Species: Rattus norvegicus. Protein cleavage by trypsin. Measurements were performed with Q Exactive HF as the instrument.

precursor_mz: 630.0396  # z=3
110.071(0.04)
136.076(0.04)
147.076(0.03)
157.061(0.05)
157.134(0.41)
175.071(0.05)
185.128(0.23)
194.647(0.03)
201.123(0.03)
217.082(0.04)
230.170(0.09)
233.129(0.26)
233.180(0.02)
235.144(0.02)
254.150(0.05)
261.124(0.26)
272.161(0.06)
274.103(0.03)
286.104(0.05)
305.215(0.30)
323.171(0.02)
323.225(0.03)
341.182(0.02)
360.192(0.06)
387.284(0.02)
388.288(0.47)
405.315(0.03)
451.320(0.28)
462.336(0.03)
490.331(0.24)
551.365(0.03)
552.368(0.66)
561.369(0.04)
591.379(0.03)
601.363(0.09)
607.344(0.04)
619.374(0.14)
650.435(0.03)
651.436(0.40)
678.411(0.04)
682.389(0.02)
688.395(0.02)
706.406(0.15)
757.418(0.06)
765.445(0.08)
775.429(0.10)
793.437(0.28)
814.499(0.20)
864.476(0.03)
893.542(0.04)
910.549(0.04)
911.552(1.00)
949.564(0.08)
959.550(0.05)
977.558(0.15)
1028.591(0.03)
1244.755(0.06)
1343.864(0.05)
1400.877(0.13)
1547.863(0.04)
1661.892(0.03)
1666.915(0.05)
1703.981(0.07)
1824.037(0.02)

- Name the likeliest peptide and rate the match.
  ALSSEGK[+304.2071]PYVTK[+304.2071]
How sure: 99%

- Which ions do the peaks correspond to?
  immonium Y = 136.08; int. SS-CO = 147.08; int. SS-H2O = 157.06; a(2)+ = 157.13; int. SS = 175.07; b(2)+ = 185.13; int. LS = 201.12; int. SE = 217.08; int. PY-CO = 233.13; b(3)-H2O+ = 254.15; int. PY = 261.12; b(3)+ = 272.16; int. SEG = 274.10; intact tag = 305.22; b(4)-H2O+ = 341.18; int. PYV = 360.19; y(1)+ = 451.32; int. GK[+304.2071]-CO = 462.34; int. GK[+304.2071] = 490.33; y(2)+ = 552.37; int. EGK[+304.2071]-H2O = 601.36; int. EGK[+304.2071] = 619.37; y(3)+ = 651.44; int. SEGK[+304.2071] = 706.41; y(4)+ = 814.50; y(5)-H2O+ = 893.54; y(5)+ = 911.55; a(7)+ = 949.56; b(7)-H2O+ = 959.55; b(7)+ = 977.56; y(6)+ = 1343.86; y(7)+ = 1400.88; y(10)+ = 1703.98

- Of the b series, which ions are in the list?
  b2, b3 and b7.